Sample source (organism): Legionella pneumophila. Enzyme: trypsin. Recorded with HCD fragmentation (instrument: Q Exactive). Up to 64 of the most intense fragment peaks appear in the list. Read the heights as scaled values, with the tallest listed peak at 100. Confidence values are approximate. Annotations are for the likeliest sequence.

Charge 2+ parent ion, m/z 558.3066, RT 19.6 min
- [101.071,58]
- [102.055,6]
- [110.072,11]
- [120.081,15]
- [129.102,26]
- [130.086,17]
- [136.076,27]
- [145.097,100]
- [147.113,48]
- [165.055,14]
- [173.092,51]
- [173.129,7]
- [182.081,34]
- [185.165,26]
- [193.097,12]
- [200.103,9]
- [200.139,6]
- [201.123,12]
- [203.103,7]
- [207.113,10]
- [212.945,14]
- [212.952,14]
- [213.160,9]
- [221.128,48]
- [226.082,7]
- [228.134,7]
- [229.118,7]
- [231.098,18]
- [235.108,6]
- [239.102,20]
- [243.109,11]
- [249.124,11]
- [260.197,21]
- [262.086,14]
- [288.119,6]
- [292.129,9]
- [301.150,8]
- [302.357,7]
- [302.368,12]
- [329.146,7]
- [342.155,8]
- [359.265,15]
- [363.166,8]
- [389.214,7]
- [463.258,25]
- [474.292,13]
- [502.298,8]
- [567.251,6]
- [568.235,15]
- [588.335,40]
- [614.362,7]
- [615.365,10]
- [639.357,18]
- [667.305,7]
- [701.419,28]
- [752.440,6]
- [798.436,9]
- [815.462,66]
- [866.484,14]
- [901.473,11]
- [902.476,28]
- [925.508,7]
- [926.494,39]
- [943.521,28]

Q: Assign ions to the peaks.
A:
147.113 y1+ +K
260.197 y2+ +I
359.265 y3+ +V
474.292 y4+ +D
588.335 y5+ +N
701.419 y6+ +L
815.462 y7+ +N
943.521 y8+ +Q
173.092 b2+ +TA
301.150 b3+ +Q
129.102 y1-H2O+
130.086 y1-NH3+
798.436 y7-NH3+
925.508 y8-H2O+
926.494 y8-NH3+
463.258 y8-H2O++
145.097 a2+
185.165 internal VI-CO
200.103 internal AQ
200.139 internal NL-CO
213.160 internal VI
228.134 internal NL
243.109 internal QN
329.146 internal NDV
101.071 Imm-Q

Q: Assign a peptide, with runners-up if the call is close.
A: TAQNLNDVIK [99%]

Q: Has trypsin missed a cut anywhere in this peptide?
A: No missed cleavages.

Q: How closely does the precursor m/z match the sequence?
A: Theoretical m/z = 558.3064, thus error = +0.4 ppm.

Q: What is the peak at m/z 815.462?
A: The m/z 815.462 peak is y7+, meaning the last 7 residues (NLNDVIK), charge 1+.